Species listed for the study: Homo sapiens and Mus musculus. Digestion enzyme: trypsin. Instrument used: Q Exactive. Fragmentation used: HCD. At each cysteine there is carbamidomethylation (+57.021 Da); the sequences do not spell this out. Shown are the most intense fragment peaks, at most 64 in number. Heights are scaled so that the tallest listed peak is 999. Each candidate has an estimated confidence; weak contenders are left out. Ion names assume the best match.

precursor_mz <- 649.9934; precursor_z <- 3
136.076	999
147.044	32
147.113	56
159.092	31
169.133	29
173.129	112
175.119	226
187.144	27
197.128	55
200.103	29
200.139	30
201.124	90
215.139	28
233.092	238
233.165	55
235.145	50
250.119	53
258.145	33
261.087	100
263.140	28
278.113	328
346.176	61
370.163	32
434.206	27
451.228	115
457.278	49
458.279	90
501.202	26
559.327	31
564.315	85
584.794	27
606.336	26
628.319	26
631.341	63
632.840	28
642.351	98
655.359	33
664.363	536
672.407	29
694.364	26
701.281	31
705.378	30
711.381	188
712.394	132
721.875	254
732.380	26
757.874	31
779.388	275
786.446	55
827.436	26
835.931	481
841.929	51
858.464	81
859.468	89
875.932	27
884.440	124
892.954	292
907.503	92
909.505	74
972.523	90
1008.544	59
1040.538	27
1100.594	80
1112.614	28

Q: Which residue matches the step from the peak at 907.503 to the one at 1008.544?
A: A difference of 101.041 is observed; it matches threonine (T), residue mass 101.048.

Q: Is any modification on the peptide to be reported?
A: No, nothing to report.

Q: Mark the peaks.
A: 136.076: Y immonium, 169.133: int(PV-CO), 175.119: y1, 197.128: int(PV), 250.119: a2, 261.087: b2-NH3, 278.113: b2, 434.206: y3-NH3, 451.228: y3, 457.278: int(PVFI), 564.315: y4, 655.359: y10-H2O++, 664.363: y10++, 711.381: y5, 721.875: y11++, 779.388: y12++, 835.931: y13++, 884.440: y14-NH3++, 892.954: y14++, 907.503: y7, 1008.544: y8

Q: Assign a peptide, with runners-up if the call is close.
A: YNLDDYRTPVFIFER
Reliability: confident, 99%

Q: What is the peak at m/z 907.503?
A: m/z 907.503 is labelled y7, which refers to the last 7 residues (PVFIFER), charge 1+.

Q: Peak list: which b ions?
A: b2.

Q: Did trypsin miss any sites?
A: After R7; 1 in total.

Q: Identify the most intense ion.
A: The annotation at m/z 136.076 is Y immonium, which stands for the immonium ion of tyrosine.